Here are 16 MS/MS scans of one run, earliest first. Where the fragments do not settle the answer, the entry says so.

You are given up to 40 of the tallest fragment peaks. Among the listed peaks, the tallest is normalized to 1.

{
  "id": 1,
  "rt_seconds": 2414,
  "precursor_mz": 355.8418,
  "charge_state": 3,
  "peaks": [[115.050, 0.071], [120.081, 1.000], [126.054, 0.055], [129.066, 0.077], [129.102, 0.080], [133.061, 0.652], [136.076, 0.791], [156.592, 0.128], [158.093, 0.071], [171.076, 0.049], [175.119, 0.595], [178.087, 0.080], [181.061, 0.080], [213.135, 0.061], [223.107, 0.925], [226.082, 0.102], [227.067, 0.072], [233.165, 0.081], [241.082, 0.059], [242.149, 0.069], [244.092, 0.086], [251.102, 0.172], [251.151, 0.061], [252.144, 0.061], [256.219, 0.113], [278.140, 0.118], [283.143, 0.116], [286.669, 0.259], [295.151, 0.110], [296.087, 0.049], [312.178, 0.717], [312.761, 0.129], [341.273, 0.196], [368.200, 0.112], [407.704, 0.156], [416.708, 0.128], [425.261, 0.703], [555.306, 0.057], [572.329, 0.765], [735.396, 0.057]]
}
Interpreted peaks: 120.081 [F immonium]; 136.076 [Y immonium]; 156.592 [y2++]; 158.093 [y1-NH3]; 175.119 [y1]; 213.135 [y3++]; 223.107 [SY-CO internal]; 226.082 [b2-H2O]; 227.067 [b2-NH3]; 244.092 [b2]; 251.102 [SY internal]; 251.151 [LH internal]; 286.669 [y4++]; 295.151 [y2-NH3]; 312.178 [y2]; 368.200 [y5++]; 425.261 [y3]; 555.306 [y4-NH3]; 572.329 [y4]; 735.396 [y5]
Assignment: DQSYFLHR
Match confidence: 99%
Chemical formula: C48H68N14O14
Protein: tRNA-specific 2-thiouridylase MnmA (mnmA, Q1LJ45)

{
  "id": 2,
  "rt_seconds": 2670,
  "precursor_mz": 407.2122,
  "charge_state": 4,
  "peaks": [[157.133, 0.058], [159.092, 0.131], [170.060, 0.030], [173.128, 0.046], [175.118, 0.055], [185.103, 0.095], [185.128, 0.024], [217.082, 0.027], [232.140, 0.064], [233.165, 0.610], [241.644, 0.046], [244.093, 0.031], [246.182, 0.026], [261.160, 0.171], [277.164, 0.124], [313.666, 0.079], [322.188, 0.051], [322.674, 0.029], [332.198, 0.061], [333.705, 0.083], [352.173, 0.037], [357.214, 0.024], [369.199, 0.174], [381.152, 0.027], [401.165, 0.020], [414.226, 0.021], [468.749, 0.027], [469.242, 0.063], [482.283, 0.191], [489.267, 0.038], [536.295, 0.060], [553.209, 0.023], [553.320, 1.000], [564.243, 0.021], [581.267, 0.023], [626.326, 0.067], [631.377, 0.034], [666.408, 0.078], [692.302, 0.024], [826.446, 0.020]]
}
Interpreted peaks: 159.092 [W immonium]; 246.182 [y2]; 313.666 [y5++]; 357.214 [b3]; 468.749 [y8-H2O++]; 469.242 [y8-NH3++]; 489.267 [y4]; 626.326 [y5]; 826.446 [y7]
Assignment: LKDEWQSLHDQVK
Match confidence: 90%
Chemical formula: C72H112N20O23
Protein: Protein translocase subunit SecA (secA, Q1LIN6)

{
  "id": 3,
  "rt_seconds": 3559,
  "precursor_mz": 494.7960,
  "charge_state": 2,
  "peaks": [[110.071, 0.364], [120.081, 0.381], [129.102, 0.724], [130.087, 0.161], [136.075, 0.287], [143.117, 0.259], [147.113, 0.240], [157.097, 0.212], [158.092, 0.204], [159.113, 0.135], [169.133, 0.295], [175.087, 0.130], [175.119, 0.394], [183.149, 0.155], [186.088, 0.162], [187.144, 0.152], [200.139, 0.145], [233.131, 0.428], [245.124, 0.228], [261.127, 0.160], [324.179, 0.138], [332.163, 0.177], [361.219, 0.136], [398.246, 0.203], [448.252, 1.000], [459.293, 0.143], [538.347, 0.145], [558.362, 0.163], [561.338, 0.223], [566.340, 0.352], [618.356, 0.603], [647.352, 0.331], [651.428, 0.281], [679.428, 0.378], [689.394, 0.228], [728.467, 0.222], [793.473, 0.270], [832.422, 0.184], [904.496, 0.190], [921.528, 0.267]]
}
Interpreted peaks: 129.102 [y1-H2O]; 130.087 [y1-NH3]; 147.113 [y1]; 233.131 [a2]; 261.127 [b2]; 332.163 [b3]; 459.293 [y4]; 558.362 [y5]; 728.467 [y7]
Assignment: M(+15.99)LAVVAQIK
Match confidence: 99%
Chemical formula: C44H81N11O12S
Protein: Antibiotic biosynthesis monooxygenase (Rmet_5004, Q1LDB0)

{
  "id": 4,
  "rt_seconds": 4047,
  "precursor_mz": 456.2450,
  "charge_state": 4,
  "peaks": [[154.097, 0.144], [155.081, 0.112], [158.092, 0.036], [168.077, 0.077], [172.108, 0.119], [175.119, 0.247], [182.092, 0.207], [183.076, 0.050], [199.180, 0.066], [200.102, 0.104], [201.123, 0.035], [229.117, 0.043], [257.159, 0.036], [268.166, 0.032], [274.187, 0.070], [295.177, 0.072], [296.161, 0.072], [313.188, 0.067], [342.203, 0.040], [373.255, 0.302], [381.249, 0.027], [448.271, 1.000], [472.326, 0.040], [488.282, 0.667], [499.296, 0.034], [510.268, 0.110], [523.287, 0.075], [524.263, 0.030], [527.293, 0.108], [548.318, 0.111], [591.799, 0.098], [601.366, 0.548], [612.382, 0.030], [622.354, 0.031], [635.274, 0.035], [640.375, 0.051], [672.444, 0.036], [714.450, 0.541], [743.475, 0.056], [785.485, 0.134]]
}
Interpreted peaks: 158.092 [y1-NH3]; 175.119 [y1]; 499.296 [a5]; 510.268 [y8++]; 527.293 [b5]; 548.318 [y4]; 591.799 [y9++]; 612.382 [a6]; 640.375 [b6]
Assignment: GRLEALYAERDPLYR
Match confidence: 90%
Chemical formula: C81H128N24O24
Protein: Shikimate kinase (aroK, Q1LI87)

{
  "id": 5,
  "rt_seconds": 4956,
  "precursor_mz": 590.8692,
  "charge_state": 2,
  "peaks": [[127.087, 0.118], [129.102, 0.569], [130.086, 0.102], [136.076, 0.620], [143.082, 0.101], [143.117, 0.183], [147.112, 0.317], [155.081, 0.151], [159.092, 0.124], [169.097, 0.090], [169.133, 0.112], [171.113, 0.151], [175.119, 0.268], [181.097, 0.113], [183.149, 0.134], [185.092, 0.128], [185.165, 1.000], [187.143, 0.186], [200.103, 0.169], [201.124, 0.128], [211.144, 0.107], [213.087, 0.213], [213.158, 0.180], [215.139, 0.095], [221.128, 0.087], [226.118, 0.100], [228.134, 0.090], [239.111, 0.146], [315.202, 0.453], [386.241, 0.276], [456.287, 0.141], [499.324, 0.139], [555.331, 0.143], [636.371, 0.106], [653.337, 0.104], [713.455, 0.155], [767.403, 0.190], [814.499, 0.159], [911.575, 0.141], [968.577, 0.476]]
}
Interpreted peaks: 127.087 [GP-CO internal]; 129.102 [y1-H2O]; 130.086 [y1-NH3]; 147.112 [y1]; 155.081 [GP internal]; 169.097 [AP internal]; 185.165 [a2]; 187.143 [TL-CO internal]; 201.124 [y2-NH3]; 213.158 [b2]; 215.139 [TL internal]; 315.202 [y3]; 386.241 [y4]; 456.287 [y9++]; 499.324 [y5]; 713.455 [y7]; 814.499 [y8]; 968.577 [y10]
Assignment: IVGPTTLLAPAK
Match confidence: 99%
Chemical formula: C55H97N13O15
Protein: Extra-cytoplasmic solute receptor protein (bug, Q1LGE5)

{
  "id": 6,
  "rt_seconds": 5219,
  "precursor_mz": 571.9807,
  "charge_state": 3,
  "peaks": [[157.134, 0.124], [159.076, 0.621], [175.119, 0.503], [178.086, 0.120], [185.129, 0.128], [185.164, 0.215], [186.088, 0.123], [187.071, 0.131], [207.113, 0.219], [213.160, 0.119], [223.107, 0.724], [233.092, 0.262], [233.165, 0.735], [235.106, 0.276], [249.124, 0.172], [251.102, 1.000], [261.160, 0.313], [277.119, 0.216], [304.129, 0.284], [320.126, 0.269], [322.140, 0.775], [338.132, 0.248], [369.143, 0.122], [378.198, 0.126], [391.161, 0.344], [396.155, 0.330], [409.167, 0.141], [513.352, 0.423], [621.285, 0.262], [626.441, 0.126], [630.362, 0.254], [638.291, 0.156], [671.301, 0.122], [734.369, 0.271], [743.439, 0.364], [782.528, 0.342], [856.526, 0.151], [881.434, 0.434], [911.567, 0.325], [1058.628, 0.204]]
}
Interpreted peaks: 175.119 [y1]; 513.352 [y4]; 626.441 [y5]; 638.291 [b7-H2O]; 782.528 [y7]; 911.567 [y8]; 1058.628 [y9]
Assignment: QDAGGQVFEGVLPIKR
Match confidence: 90%
Chemical formula: C76H124N22O23
Protein: Uncharacterized YceI-like periplasmic protein (Rmet_2954, Q1LJ49)
Likely co-fragmented peptide: FLFLNESGSK, 2+, precursor 571.30. Ions: 261.160 [b2]; 378.198 [y4]; 621.285 [y6]; 734.369 [y7]; 881.434 [y8]

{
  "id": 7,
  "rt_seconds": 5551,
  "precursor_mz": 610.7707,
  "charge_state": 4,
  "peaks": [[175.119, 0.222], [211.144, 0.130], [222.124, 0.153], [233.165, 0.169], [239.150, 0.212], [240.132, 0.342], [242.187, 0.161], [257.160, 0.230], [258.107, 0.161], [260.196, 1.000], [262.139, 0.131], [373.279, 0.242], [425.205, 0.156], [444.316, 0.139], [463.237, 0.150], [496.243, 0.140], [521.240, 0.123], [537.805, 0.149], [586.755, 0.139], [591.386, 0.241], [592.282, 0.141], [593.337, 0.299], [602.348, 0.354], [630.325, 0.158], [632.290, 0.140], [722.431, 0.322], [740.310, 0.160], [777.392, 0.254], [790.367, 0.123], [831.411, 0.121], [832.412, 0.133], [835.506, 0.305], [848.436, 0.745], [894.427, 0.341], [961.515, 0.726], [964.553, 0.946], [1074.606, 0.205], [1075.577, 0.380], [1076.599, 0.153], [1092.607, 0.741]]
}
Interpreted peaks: 262.139 [y2]; 425.205 [y3]; 496.243 [b5]; 740.310 [y6]
Assignment: IGHGMIYDHMM(+15.99)LDGLEDAYDK
Match confidence: 20%
Could also be: IGHGM(+15.99)IYDHMMLDGLEDAYDK (20%); IGHGMIYDHM(+15.99)MLDGLEDAYDK (15%)

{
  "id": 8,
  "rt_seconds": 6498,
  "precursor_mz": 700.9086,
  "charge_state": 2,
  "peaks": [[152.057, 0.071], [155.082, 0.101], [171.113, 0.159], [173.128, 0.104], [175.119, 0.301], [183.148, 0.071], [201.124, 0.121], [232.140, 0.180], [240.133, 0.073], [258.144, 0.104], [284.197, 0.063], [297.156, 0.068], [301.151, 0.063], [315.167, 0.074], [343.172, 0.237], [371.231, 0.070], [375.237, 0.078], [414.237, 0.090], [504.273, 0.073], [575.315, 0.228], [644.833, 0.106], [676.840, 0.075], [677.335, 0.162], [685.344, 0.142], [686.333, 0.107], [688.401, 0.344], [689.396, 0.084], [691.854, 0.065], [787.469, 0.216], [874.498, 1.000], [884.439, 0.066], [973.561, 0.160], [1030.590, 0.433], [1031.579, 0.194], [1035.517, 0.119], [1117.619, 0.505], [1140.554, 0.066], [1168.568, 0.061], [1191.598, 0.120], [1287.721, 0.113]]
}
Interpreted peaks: 171.113 [b2]; 173.128 [LS-CO internal]; 175.119 [y1]; 201.124 [LS internal]; 240.133 [GLS-H2O internal]; 258.144 [GLS internal]; 284.197 [b3]; 315.167 [GLSG internal]; 371.231 [b4]; 375.237 [y3]; 504.273 [y4]; 575.315 [y5]; 688.401 [y6]; 787.469 [y7]; 874.498 [y8]; 973.561 [y9]; 1030.590 [y10]; 1117.619 [y11]; 1287.721 [y13]
Assignment: LGLSGVSVIAETVR
Match confidence: 99%
Chemical formula: C61H109N17O20
Protein: Dihydroorotase (DHOase) (pyrX, Q1LJR4)

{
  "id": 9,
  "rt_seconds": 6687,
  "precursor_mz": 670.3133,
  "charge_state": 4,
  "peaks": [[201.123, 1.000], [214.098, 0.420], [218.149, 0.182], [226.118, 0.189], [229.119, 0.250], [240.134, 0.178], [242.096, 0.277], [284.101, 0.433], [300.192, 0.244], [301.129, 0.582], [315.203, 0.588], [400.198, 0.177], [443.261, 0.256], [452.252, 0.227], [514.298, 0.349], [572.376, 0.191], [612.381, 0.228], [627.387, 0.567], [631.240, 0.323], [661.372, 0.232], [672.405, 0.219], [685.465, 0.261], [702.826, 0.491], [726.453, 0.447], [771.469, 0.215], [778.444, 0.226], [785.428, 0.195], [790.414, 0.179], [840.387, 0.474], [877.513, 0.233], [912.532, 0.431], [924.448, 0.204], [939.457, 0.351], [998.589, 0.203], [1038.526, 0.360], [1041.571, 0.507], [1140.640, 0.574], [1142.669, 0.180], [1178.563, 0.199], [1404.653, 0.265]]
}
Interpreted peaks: 631.240 [b4]; 661.372 [y6]; 702.826 [y12++]; 790.414 [y7]; 1178.563 [y10]; 1404.653 [y12]
Assignment: HWFC(+57.02)PQGFTIPEC(+57.02)EVEFRPGGK
Match confidence: 60%

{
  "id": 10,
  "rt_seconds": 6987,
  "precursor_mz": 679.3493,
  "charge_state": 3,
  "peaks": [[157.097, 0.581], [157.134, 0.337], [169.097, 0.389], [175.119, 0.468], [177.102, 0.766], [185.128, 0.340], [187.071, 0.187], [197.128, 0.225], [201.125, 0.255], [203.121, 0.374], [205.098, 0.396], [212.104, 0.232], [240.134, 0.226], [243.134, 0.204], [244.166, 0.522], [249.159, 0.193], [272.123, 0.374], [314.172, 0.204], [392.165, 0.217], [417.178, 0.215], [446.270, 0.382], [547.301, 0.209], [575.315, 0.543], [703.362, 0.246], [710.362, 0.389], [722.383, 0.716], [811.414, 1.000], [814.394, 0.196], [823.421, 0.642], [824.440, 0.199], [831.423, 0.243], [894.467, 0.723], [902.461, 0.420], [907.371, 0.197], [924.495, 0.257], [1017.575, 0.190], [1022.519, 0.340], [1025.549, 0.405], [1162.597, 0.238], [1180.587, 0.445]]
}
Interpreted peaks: 157.097 [b2]; 175.119 [y1]; 272.123 [b3]; 314.172 [IEA internal]; 446.270 [y4]; 575.315 [y5]; 722.383 [y6]; 823.421 [y7]; 894.467 [y8]; 1022.519 [y9]; 1162.597 [y11-H2O]; 1180.587 [y11]
Assignment: GVDASIEALGTQATFESALR
Match confidence: 99%
Chemical formula: C87H142N24O32
Protein: Alcohol dehydrogenase, zinc-binding (adh, Q1LBH2)
Likely co-fragmented peptide: GFETITYMLAGR, 2+, precursor 679.84. Ions: 205.098 [b2]; 547.301 [y5]; 710.362 [y6]; 811.414 [y7]; 924.495 [y8]; 1025.549 [y9]

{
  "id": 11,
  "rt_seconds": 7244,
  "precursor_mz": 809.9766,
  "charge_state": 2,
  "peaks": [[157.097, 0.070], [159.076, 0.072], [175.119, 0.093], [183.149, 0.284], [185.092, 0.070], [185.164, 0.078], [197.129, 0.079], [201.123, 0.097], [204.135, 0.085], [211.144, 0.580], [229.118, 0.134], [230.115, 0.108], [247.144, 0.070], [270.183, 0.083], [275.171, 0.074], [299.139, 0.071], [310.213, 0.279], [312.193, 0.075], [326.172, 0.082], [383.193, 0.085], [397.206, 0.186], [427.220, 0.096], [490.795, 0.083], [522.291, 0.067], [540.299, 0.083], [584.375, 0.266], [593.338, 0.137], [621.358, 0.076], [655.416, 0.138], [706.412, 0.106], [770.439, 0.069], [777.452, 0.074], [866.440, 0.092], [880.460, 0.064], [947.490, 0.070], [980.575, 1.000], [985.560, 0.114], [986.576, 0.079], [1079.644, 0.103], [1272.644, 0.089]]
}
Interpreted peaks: 183.149 [PL-CO internal]; 197.129 [VP internal]; 201.123 [a2]; 204.135 [y2]; 211.144 [PL internal]; 229.118 [b2]; 275.171 [y3]; 310.213 [PLV internal]; 312.193 [TPL internal]; 326.172 [PLD internal]; 383.193 [DAPV internal]; 397.206 [PLDA internal]; 427.220 [b4]; 490.795 [y10++]; 522.291 [b5-H2O]; 540.299 [b5]; 584.375 [y6]; 621.358 [b6-H2O]; 655.416 [y7]; 770.439 [y8]; 980.575 [y10]; 1079.644 [y11]
Assignment: IDTPLVPLDAPVIAGK
Match confidence: 98%
Chemical formula: C75H127N17O22
Protein: Uracil phosphoribosyltransferase (upp, Q1LQA2)

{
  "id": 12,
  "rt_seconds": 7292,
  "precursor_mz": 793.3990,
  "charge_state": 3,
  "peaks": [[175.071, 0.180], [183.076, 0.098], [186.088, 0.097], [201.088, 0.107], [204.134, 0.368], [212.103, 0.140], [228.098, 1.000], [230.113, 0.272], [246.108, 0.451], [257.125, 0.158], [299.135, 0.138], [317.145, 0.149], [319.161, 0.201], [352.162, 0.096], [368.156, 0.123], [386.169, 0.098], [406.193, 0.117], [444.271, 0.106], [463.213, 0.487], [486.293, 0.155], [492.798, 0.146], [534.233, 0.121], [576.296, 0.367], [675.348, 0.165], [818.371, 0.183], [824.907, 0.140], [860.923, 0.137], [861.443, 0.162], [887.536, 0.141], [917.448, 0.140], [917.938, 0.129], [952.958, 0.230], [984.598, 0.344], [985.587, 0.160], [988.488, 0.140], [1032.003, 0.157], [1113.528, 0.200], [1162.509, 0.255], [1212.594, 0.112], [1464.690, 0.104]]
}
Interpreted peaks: 204.134 [y3++]; 212.103 [TAG-H2O internal]; 230.113 [TAG internal]; 444.271 [y8++]; 492.798 [y9++]; 534.233 [b4]; 818.371 [b7]; 887.536 [y8]; 984.598 [y9]; 1162.509 [b11]
Assignment: RFDDQGVTAGDMTPPQLAAFIK
Match confidence: 90%
Chemical formula: C105H164N28O33S
Protein: Extra-cytoplasmic solute receptor protein (bug, Q1LCI9)

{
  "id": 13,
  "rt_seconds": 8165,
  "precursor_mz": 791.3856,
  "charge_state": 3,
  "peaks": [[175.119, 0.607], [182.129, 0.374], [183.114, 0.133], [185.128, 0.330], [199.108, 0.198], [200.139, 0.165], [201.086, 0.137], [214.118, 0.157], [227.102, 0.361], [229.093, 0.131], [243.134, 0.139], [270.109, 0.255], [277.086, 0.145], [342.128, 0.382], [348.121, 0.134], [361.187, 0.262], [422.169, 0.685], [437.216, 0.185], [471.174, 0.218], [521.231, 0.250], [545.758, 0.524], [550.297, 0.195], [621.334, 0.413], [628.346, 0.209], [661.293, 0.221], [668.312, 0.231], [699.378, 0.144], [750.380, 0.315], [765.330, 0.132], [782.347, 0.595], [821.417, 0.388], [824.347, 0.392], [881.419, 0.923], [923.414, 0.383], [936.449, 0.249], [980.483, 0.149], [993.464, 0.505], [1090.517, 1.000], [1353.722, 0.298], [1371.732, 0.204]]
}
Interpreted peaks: 175.119 [y1]; 185.128 [b2]; 270.109 [PGD internal]; 342.128 [PED internal]; 437.216 [y3]; 471.174 [PEDE internal]; 545.758 [y10++]; 550.297 [y4]; 621.334 [y5]; 628.346 [b6]; 750.380 [y6]; 821.417 [y7]; 936.449 [y8]; 993.464 [y9]; 1090.517 [y10]
Assignment: AITGVWLAPEDEPGDAEALFDR
Match confidence: 99%
Chemical formula: C106H158N26O36
Protein: DUF934 domain-containing protein (Rmet_2815, Q1LJI8)
Likely co-fragmented peptide: LAEM(+15.99)EAYVLENNVVNFVC(+57.02)DK, 3+, precursor 791.71. Ions: 422.169 [y3]; 668.312 [y5]; 782.347 [y6]; 824.347 [b7]; 881.419 [y7]; 923.414 [b8]; 980.483 [y8]

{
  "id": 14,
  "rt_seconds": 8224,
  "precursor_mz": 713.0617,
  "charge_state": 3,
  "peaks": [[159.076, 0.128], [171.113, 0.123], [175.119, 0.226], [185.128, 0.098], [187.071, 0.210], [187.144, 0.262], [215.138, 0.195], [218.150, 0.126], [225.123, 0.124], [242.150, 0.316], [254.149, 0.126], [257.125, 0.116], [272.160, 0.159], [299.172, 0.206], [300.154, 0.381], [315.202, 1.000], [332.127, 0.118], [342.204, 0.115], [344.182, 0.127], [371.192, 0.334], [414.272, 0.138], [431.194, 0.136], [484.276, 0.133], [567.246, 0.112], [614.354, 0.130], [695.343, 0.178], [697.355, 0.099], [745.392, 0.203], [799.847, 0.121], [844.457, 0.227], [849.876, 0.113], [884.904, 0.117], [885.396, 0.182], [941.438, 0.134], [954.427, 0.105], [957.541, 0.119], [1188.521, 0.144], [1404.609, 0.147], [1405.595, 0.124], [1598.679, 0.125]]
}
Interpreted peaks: 159.076 [a2]; 171.113 [AV internal]; 185.128 [AL internal]; 187.071 [b2]; 218.150 [y2]; 257.125 [QQ internal]; 272.160 [a3]; 300.154 [b3]; 315.202 [y3]; 332.127 [MEA internal]; 371.192 [b4]; 414.272 [y4]; 431.194 [VMEA internal]; 484.276 [b5]; 614.354 [y6]; 745.392 [y7]; 844.457 [y8]; 957.541 [y9]
Assignment: DALALQQAGAQLIVMEAVPAK
Match confidence: 99%
Chemical formula: C94H161N25O29S
Protein: 3-methyl-2-oxobutanoate hydroxymethyltransferase (panB, Q1LJ86)
Likely co-fragmented peptide: LQGITLEVIIAVGHTDSFGSDKYNDR, 4+, precursor 712.87. Ions: 175.119 [y1]; 242.150 [b2]; 299.172 [b3]; 695.343 [y5]; 954.427 [y8]; 1188.521 [y10]; 1404.609 [y12]; 1598.679 [y14]

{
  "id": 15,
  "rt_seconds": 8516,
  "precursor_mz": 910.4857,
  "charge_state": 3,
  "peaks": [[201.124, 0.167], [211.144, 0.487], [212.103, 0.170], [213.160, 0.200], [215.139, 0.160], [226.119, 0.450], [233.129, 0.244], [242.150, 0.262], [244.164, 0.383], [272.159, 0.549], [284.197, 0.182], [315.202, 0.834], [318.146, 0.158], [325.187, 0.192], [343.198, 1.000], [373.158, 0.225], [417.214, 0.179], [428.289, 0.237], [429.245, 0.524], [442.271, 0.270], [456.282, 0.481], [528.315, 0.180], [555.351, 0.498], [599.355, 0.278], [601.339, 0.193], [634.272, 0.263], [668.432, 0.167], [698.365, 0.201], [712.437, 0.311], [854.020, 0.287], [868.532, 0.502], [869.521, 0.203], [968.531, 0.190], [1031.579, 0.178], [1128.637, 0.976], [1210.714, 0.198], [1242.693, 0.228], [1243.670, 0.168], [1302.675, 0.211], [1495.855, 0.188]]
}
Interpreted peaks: 201.124 [y2-NH3]; 212.103 [NP internal]; 213.160 [IV internal]; 226.119 [PQ internal]; 242.150 [LQ internal]; 244.164 [a3]; 272.159 [b3]; 284.197 [AIV internal]; 315.202 [y3]; 318.146 [PYG internal]; 325.187 [b4-H2O]; 343.198 [b4]; 417.214 [PYGV internal]; 428.289 [a5]; 429.245 [y4]; 456.282 [b5]; 528.315 [y5]; 555.351 [b6]; 599.355 [y6]; 601.339 [PYGVIA internal]; 668.432 [b7]; 712.437 [y7]; 868.532 [y9]; 968.531 [b10]; 1031.579 [y10]; 1128.637 [y11]; 1242.693 [y12]
Assignment: TGLAIVLQGDPQM(+15.99)FNPYGVIAVNPAK
Match confidence: 99%
Chemical formula: C124H197N31O36S
Protein: ABC-type tungstate transport system, permease component (Rmet_0895, Q1LPZ5)

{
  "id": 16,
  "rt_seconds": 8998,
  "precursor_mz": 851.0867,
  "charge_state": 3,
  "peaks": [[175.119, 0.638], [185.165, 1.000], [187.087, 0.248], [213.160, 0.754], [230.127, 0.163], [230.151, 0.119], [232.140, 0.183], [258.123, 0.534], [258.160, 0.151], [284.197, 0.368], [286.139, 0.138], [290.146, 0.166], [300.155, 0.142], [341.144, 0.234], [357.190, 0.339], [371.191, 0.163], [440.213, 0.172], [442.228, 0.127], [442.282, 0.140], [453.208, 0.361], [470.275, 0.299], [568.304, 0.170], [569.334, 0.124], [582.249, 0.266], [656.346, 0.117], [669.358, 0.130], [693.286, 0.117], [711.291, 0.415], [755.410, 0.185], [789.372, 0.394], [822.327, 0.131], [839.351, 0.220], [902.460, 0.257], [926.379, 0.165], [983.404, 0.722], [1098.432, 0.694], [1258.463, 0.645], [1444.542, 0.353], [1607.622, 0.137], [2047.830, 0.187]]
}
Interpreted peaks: 175.119 [y1]; 232.140 [y2]; 789.372 [y7]; 902.460 [y8]
Assignment: FLQQAIDYEVQWQIAEIEDGR
Match confidence: 60%
Likely co-fragmented peptide: LVAWVADIAALTKPDQVYWC(+57.02)DGSQEEYDR, 4+, precursor 850.41. Ions: 213.160 [b2]; 284.197 [b3]; 290.146 [y2]; 453.208 [y3]; 470.275 [b4]; 582.249 [y4]; 711.291 [y5]; 755.410 [b7]; 839.351 [y6]; 926.379 [y7]; 983.404 [y8]; 1098.432 [y9]; 1258.463 [y10]; 1444.542 [y11]

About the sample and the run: The sample was taken from Cupriavidus metallidurans CH34. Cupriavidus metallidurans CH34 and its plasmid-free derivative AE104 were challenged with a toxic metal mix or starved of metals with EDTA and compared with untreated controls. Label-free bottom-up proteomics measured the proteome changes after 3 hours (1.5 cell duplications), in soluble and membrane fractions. The sample: medium: Tris-buffered mineral salt medium with sodium gluconate. Digestion was done with trypsin. Instrument: Orbitrap Exploris 480; fragmentation: HCD.